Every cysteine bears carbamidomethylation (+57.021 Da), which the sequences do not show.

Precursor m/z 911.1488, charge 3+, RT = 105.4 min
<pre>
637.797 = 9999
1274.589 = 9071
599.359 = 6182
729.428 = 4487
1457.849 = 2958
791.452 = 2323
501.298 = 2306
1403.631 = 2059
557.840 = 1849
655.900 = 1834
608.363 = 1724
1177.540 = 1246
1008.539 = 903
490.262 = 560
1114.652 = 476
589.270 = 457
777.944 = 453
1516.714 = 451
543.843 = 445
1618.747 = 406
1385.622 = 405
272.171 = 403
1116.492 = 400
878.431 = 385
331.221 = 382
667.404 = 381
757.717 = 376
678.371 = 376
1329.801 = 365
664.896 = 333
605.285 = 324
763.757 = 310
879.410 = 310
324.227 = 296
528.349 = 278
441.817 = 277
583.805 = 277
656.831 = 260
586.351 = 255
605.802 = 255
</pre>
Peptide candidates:
1. (+43.01)-LRVEHLPLLTIEPPSDSSVDLSDR | 90%
Formula: C118H195N33O41
Theoretical neutral mass: 2730.4188 Da
Error: +2.1 ppm
Intensity explained: 88%
Bond coverage: 11 of 23
Protein: IQ motif and SEC7 domain-containing protein 1 (IQSEC1, Q6DN90)
Protein positions: 372-395
Species: Homo sapiens
Observed mass: 2730.425 Da
Order taken from the database: L1-H5, P7-L8, P14-D16, S17-V19, L21-R24
Ion assignments: y12++ 637.797, y12+ 1274.589, b10-H2O++ 599.359, b12++ 729.428, b12+ 1457.849, b6+ 791.452, b8++ 501.298, y13+ 1403.631, b9++ 557.840, b11-H2O++ 655.900, b10++ 608.363, y11+ 1177.540, y4+ 490.262, y11++ 589.270, b13++ 777.944, y14+ 1516.714, y13-H2O+ 1385.622, y8+ 878.431, int(PLLTIE) 667.404, b5+ 678.371, y5+ 605.285, int(LPL) 324.227

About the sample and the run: Sample organism: Homo sapiens. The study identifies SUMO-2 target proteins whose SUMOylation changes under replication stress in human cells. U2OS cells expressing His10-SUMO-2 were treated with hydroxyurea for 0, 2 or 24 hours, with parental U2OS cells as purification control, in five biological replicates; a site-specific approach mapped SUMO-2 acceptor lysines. The sample: strain: U2OS; extract: His10-SUMO-2 conjugate purification (denaturing). Peptides were produced with trypsin as the protease. Fragment ions were generated by HCD.